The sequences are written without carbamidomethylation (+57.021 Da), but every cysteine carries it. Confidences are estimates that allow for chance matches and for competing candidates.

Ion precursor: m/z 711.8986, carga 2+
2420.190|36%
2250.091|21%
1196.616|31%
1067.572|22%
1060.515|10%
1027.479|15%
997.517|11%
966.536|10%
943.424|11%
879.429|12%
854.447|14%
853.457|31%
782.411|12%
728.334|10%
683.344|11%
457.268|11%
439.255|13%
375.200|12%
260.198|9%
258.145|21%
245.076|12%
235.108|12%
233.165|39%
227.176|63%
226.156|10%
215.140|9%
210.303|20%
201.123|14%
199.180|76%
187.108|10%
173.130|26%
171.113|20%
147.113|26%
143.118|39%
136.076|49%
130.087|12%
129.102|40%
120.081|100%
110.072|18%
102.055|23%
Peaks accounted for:
199.180 → a2
227.176 → b2
136.076 → imm Y
129.102 → y1-H2O
143.118 → internal AV-CO
853.457 → y7
1196.616 → y10
147.113 → y1
102.055 → imm E
1067.572 → y9
171.113 → internal AV
439.255 → b4-H2O
130.087 → y1-NH3
782.411 → y6
457.268 → b4
683.344 → y5
966.536 → y8
260.198 → y2
215.140 → internal TI
Best candidate: LLETIAVYMELK (prob. 99%)
Modified residues: none
Elemental formula: C66H111N13O19S
Precursor error: -0.9 ppm
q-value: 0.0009

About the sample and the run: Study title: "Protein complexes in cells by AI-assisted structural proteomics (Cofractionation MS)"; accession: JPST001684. The sample derives from Bacillus subtilis subsp. subtilis str. 168. Conditions of this sample: strain: 168. enzyme=trypsin. The measurements were made on Q Exactive.